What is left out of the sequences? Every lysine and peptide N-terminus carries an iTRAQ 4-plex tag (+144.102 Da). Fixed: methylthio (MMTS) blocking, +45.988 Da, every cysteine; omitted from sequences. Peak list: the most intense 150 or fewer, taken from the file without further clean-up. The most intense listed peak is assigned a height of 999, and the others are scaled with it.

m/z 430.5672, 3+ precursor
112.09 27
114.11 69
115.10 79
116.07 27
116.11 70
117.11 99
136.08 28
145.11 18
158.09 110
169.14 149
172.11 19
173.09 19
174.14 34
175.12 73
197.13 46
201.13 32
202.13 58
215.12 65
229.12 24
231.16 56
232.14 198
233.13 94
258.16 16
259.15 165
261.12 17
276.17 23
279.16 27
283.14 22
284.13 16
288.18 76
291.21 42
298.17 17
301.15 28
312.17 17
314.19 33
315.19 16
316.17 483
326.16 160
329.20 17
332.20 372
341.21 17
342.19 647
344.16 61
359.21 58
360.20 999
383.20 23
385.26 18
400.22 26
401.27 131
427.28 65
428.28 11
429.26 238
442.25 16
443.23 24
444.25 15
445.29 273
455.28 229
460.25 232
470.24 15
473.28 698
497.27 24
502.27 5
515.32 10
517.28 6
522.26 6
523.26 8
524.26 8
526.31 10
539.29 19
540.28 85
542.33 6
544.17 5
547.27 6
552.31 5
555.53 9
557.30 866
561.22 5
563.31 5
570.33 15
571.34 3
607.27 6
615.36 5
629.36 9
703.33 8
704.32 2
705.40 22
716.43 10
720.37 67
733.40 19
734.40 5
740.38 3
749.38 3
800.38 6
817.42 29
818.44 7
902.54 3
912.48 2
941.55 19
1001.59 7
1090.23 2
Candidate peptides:
1. GGTIPYPVEGR | very strong, 99%
Modifications: only the fixed ones | Formula: C55[13C]3H92N15[15N]O17 | Theoretical neutral mass: 1288.6897 Da | Precursor error: -7.7 ppm | Matched intensity: 75% | From protein: Small ribosomal subunit protein uS5 (rpsE, B5ELZ6) | Location: 82-92 | Species: Acidithiobacillus ferrooxidans | Observed mass: 1288.680 Da | Residues the ladder does not order: V8-E9
Identified fragments:
- y1, 175.12
- y2, 232.14
- y4, 460.25
- y5, 557.30
- y5^2, 279.16
- y6, 720.37
- y7, 817.42
- b1, 202.13
- b2, 259.15
- b3, 360.20
- b4, 473.28
- b5, 570.33
- b6, 733.40
- y1-NH3, 158.09
- y2-NH3, 215.12
- y3-NH3, 344.16
- y4-NH3, 443.23
- y5-H2O, 539.29
- y5-NH3, 540.28
- y6-NH3, 703.33
- y7-H2O^2, 400.22
- y8-H2O, 912.48
- b3-H2O, 342.19
- b4-H2O, 455.28
- a1, 174.14
- a2, 231.16
- a3, 332.20
- a4, 445.29
- internal-PV-CO, 169.14
- internal-PV, 197.13
- internal-VE, 229.12
- internal-PVEG, 383.20
- immonium Y, 136.08
- whole tag, 145.11
- reporter ion, 114.11
- reporter ion, 115.10
- reporter ion, 116.11
- reporter ion, 117.11
- b5 13C, 571.34
- b6 13C, 734.40

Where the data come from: Taxon: Acidithiobacillus ferrooxidans ATCC 53993. The sample: strain: ATCC 53993; material: cells; itraq mix: control (114), adapted to 100 mM CdSO4 (115), 60 min shock in 75 mM CdSO4 (116). Digestion was done with trypsin. Run on TripleTOF 5600.